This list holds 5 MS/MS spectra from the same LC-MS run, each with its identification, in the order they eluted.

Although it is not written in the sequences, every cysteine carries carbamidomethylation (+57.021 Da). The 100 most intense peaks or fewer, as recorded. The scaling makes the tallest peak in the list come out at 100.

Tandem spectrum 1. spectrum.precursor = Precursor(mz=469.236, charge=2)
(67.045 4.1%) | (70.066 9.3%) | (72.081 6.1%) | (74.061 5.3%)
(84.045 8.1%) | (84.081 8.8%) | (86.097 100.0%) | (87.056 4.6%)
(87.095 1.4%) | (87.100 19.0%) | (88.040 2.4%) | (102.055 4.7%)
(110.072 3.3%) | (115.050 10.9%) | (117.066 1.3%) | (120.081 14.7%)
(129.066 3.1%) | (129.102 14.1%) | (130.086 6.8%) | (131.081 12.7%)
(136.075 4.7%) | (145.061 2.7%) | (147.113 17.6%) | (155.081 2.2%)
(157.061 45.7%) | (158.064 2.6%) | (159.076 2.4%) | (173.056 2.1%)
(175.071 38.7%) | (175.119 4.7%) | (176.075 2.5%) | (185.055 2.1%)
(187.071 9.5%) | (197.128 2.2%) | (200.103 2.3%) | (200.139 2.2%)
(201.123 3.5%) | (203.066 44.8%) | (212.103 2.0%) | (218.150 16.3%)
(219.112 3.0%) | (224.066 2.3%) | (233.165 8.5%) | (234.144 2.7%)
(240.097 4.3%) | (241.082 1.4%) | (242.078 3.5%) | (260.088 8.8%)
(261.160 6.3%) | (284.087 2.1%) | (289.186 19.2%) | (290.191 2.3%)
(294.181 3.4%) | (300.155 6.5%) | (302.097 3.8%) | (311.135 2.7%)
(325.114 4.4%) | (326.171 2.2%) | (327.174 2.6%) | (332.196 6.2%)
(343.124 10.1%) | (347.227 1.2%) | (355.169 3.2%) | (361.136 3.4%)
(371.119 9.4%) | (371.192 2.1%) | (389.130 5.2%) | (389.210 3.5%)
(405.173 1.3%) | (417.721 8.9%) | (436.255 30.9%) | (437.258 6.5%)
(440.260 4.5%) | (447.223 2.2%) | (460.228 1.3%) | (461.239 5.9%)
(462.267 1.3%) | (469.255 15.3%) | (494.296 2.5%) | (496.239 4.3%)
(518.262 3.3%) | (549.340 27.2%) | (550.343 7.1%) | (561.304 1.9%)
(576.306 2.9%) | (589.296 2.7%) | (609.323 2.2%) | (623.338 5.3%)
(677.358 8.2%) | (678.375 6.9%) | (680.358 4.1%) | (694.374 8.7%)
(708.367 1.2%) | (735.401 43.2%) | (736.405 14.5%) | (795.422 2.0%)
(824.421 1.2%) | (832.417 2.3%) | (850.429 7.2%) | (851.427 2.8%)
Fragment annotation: Imm-E-H2O at 84.045, Imm-K-NH3 at 84.081, Imm-L/I at 86.097, Imm-L/I 13C at 87.100, Imm-D at 88.040, Imm-E at 102.055, Imm-F at 120.081, y1-H2O at 129.102, y1-NH3 at 130.086, internal DG-CO at 145.061, y1 at 147.113, internal GE-CO at 159.076, internal DG at 173.056, a2 at 175.071, a2 13C at 176.075, b2-H2O at 185.055, internal GE at 187.071, y2-H2O at 200.139, y2-NH3 at 201.123, b2 at 203.066, y2 at 218.150, internal FA at 219.112, internal IF-CO at 233.165, b3-H2O at 242.078, b3 at 260.088, internal IF at 261.160, internal DGE-H2O at 284.087, y3 at 289.186, y3 13C at 290.191, internal GEI at 300.155, internal DGE at 302.097, internal IFA at 332.196, a4 at 361.136, b4-H2O at 371.119, b4 at 389.130, y4 at 436.255, y4 13C at 437.258, internal GEIF at 447.223, p-H2O(2+) at 460.228, internal EIFA at 461.239, y5 at 549.340, y5 13C at 550.343, y6 at 678.375, y7 at 735.401, y7 13C at 736.405, y8-H2O at 832.417, y8 at 850.429, y8 13C at 851.427
Likeliest peptide: SDGEIFAAK
Posterior probability: 99%
Also possible: -

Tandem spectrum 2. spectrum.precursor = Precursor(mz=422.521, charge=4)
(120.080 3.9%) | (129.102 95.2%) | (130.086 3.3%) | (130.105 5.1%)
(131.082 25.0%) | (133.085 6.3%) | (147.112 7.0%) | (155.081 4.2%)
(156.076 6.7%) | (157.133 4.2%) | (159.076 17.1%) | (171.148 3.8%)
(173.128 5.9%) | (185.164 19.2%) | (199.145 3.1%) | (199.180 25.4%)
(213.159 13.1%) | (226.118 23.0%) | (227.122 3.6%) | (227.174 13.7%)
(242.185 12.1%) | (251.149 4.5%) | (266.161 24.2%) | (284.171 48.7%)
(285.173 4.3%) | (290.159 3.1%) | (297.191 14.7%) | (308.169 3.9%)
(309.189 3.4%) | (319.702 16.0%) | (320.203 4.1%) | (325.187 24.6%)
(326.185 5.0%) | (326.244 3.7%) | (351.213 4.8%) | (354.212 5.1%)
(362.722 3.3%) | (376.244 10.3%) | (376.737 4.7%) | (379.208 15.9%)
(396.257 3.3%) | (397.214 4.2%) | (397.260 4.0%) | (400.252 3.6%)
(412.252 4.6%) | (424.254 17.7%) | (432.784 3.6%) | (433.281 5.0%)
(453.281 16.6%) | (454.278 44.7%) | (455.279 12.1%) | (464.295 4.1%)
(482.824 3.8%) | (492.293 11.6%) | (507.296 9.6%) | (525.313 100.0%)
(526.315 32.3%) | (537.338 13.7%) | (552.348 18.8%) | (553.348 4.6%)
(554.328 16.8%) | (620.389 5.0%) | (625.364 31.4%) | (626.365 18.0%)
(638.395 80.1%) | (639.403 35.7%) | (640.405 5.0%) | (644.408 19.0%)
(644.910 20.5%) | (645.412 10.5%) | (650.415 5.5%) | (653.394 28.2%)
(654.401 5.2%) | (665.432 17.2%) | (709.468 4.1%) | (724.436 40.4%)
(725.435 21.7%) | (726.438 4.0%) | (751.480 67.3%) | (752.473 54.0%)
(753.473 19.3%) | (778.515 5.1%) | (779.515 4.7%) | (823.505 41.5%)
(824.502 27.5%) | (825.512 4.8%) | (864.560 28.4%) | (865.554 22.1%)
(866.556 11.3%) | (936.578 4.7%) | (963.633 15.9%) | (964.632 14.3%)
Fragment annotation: y1-H2O at 129.102, y1-NH3 at 130.086, y1-H2O 13C at 130.105, a2 at 131.082, y1 at 147.112, internal PG at 155.081, b2 at 159.076, internal VV-CO at 171.148, internal VI-CO at 185.164, internal VV at 199.145, internal IL-CO at 199.180, internal VI at 213.159, internal PGA at 226.118, internal PGA 13C at 227.122, internal IL at 227.174, internal LK at 242.185, internal LH at 251.149, y2-H2O at 266.161, y2 at 284.171, y2 13C at 285.173, internal GLH at 308.169, y6(2+) at 319.702, y6(2+) 13C at 320.203, internal PGAV at 325.187, internal VIL at 326.244, b8-NH3(2+) at 354.212, b8(2+) at 362.722, y7(2+) at 376.244, internal AGLH at 379.208, internal LKPG at 396.257, y3 at 397.260, b4 at 400.252, b9(2+) at 412.252, internal PGAVV at 424.254, y8(2+) at 432.784, y4 at 454.278, y4 13C at 455.279, y5 at 525.313, y5 13C at 526.315, internal PGAVVI at 537.338, b6 at 554.328, b7 at 625.364, b7 13C at 626.365, y6 at 638.395, y6 13C at 639.403, y6 13C2 at 640.405, y13(2+) at 644.408, y13(2+) 13C at 644.910, y13(2+) 13C2 at 645.412, b8 at 724.436, b8 13C at 725.435, b8 13C2 at 726.438, y7 at 751.480, b9 at 823.505, b9 13C at 824.502, b9 13C2 at 825.512, y8 at 864.560, b10 at 936.578, y9 at 963.633, y9 13C at 964.632
Likeliest peptide: ASLKPGAVVILLAGLHK
Posterior probability: 99%
Also possible: -

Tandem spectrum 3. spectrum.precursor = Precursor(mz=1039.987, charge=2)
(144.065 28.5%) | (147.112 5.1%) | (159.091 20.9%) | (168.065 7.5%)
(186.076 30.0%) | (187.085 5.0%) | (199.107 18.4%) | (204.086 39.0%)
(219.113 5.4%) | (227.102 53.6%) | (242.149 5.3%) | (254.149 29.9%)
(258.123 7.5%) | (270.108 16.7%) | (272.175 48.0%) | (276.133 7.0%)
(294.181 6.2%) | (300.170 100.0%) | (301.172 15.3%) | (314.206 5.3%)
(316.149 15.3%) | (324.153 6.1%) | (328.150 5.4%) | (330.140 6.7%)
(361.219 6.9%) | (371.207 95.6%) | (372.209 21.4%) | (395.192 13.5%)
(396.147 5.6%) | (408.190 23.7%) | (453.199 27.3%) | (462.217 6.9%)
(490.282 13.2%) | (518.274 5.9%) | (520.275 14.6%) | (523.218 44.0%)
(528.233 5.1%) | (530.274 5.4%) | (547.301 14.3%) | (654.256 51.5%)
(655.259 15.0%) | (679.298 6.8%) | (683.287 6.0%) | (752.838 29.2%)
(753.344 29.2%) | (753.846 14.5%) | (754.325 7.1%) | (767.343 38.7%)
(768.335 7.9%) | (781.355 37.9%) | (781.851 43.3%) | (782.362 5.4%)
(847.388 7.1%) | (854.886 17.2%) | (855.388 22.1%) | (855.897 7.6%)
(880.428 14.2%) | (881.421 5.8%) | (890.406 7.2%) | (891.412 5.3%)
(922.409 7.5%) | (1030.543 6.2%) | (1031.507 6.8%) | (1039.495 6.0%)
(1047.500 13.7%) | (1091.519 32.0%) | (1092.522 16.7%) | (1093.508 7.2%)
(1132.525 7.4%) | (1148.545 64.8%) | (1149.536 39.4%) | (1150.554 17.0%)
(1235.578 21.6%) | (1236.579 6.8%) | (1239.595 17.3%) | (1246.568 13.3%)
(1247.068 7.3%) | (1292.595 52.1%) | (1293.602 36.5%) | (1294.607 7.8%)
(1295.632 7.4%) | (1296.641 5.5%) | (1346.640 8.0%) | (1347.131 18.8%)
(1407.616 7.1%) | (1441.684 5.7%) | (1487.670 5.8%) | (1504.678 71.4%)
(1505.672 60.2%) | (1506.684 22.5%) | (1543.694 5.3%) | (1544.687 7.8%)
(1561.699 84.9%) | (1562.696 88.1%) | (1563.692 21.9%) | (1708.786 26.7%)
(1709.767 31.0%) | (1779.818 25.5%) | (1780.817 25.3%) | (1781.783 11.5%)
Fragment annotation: y1 at 147.112, Imm-W at 159.091, internal AF at 219.113, internal WA at 258.123, internal GPD at 270.108, a2 at 272.175, internal AFG at 276.133, b2 at 300.170, b2 13C at 301.172, b3 at 371.207, b3 13C at 372.209, y3 at 408.190, a4 at 490.282, b4 at 518.274, y4 at 523.218, y5 at 654.256, y5 13C at 655.259, y14(2+) at 752.838, y14(2+) 13C at 753.344, y14(2+) 13C2 at 753.846, y6 at 767.343, y15(2+) at 781.355, y15(2+) 13C at 781.851, y16(2+) at 854.886, y16(2+) 13C at 855.388, y16(2+) 13C2 at 855.897, y7 at 880.428, y17(2+) at 890.406, y9 at 1091.519, y9 13C at 1092.522, y10 at 1148.545, y11 at 1235.578, y11 13C at 1236.579, y12 at 1292.595, y12 13C at 1293.602, y12 13C2 at 1294.607, y13 at 1407.616, y14 at 1504.678, y14 13C at 1505.672, y14 13C2 at 1506.684, y15-H2O at 1543.694, y15-NH3 at 1544.687, y15 at 1561.699, y15 13C at 1562.696, y15 13C2 at 1563.692, y16 at 1708.786, y17 at 1779.818, y17 13C at 1780.817
Likeliest peptide: IWAFGPDGSGPNLLMDCTK
Posterior probability: 99%
Also possible: -

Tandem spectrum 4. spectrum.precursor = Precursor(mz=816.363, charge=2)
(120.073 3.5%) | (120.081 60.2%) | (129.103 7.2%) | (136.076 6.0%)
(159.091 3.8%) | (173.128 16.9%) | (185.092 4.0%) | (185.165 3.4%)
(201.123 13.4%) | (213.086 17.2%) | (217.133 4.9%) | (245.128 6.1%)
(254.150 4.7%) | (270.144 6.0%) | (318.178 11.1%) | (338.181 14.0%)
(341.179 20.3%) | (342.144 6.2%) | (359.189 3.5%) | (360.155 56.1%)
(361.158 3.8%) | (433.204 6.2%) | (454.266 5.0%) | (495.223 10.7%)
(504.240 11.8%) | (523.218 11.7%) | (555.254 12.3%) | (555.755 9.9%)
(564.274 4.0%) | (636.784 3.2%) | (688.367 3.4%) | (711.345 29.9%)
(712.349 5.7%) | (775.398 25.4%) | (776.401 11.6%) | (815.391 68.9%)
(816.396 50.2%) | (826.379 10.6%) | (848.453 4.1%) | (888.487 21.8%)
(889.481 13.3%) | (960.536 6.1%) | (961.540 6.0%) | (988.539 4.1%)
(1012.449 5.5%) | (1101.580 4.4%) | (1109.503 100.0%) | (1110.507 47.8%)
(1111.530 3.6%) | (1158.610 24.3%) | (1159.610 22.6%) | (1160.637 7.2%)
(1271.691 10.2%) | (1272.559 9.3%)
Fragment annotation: Imm-F at 120.081, Imm-Y at 136.076, Imm-W at 159.091, a2 at 185.092, b2 at 213.086, internal PF-CO at 217.133, internal PF at 245.128, y2 at 338.181, b3-H2O at 342.144, b3 at 360.155, b3 13C at 361.158, a4 at 495.223, b4 at 523.218, y8(2+) at 555.254, y8(2+) 13C at 555.755, y4 at 564.274, y9(2+) at 636.784, y5 at 711.345, y5 13C at 712.349, y6 at 826.379, y7 at 1012.449, y8 at 1109.503, y8 13C at 1110.507, y9 at 1272.559
Likeliest peptide: DPFYPWDFPEYR
Posterior probability: 99%
Also possible: -
Probable co-eluting peptide: SLSALGNVISALADGNK [z=2] - b2 at 201.123, y3 at 318.178, b4 at 359.189, y4 at 433.204, y5 at 504.240, y8 at 775.398, y11 at 1101.580, y12 at 1158.610, y13 at 1271.691

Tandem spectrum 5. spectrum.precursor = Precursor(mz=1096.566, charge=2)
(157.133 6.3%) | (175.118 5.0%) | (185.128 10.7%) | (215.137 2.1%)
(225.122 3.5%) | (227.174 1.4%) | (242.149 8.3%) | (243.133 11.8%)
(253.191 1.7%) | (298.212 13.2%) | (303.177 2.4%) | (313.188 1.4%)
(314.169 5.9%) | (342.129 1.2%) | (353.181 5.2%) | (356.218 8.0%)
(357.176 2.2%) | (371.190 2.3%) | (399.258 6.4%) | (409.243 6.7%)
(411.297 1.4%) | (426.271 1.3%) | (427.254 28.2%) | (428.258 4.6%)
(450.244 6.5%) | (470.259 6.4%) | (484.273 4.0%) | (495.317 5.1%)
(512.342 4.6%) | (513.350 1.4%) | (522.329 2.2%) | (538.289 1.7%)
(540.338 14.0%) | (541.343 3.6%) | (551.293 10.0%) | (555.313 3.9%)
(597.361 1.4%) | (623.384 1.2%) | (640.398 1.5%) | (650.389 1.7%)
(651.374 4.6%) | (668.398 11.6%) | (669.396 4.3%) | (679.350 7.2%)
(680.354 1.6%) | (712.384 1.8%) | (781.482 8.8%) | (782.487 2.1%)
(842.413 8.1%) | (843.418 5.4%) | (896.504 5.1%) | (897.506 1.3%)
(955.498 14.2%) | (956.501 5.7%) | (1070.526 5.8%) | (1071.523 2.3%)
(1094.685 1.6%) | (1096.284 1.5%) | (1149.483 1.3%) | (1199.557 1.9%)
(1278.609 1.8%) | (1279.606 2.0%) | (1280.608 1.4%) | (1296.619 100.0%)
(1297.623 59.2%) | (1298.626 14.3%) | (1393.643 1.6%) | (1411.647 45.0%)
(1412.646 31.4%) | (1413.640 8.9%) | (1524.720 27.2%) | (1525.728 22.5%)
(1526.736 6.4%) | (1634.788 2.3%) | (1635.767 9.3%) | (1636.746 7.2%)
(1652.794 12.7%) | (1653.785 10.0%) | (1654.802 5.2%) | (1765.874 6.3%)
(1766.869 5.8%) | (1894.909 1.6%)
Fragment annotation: a2 at 157.133, y1 at 175.118, b2 at 185.128, internal LE-CO at 215.137, internal LE-H2O at 225.122, internal LL at 227.174, internal LQ at 242.149, internal LE at 243.133, b3 at 298.212, y2 at 303.177, internal DPE at 342.129, internal ELQ-H2O at 353.181, internal LLE at 356.218, internal QLD at 357.176, internal ELQ at 371.190, a4 at 399.258, b4-H2O at 409.243, b4 at 427.254, b4 13C at 428.258, y3 at 450.244, internal LQLD at 470.259, internal LELQ at 484.273, a5 at 512.342, a5 13C at 513.350, b5-H2O at 522.329, b5 at 540.338, b5 13C at 541.343, y4 at 551.293, a6 at 640.398, b6-H2O at 650.389, b6-NH3 at 651.374, b6 at 668.398, b6 13C at 669.396, y5 at 679.350, y5 13C at 680.354, b7 at 781.482, b7 13C at 782.487, y6 at 842.413, y6 13C at 843.418, b8 at 896.504, b8 13C at 897.506, y7 at 955.498, y7 13C at 956.501, y8 at 1070.526, y8 13C at 1071.523, y9 at 1199.557, y10-H2O at 1278.609, y10-H2O 13C at 1279.606, y10-H2O 13C2 at 1280.608, y10 at 1296.619, y10 13C at 1297.623, y10 13C2 at 1298.626, y11-H2O at 1393.643, y11 at 1411.647, y11 13C at 1412.646, y11 13C2 at 1413.640, y12 at 1524.720, y12 13C at 1525.728, y12 13C2 at 1526.736, y13-H2O at 1634.788, y13-NH3 at 1635.767, y13 at 1652.794, y13 13C at 1653.785, y13 13C2 at 1654.802, y14 at 1765.874, y14 13C at 1766.869, y15 at 1894.909
Likeliest peptide: ALLELQLDPEDLYQTFQR
Posterior probability: 99%
Also possible: -

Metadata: Protease used: trypsin. Acquired on Q Exactive Plus.